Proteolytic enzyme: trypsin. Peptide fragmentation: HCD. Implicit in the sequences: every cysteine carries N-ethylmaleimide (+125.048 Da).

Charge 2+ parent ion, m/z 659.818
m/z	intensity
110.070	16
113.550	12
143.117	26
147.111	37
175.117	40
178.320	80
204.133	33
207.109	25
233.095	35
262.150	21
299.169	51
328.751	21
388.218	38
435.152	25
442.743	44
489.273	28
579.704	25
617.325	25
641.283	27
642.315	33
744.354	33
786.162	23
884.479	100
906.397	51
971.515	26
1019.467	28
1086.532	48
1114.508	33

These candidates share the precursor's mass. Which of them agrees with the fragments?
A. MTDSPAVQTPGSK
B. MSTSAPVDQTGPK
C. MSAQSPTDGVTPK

Option A, MTDSPAVQTPGSK. Matched b and y ion counts: 10 for A, 1 for B and 1 for C.

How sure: 0.99
Fragment assignments:
y(1) 147.111
y(4) 388.218
y(5) 489.273
y(6) 617.325
y(9) 884.479
y(9)^2 442.743
y(10) 971.515
y(11) 1086.532
b(2) 233.095
b(4) 435.152
internal-AVQ 299.169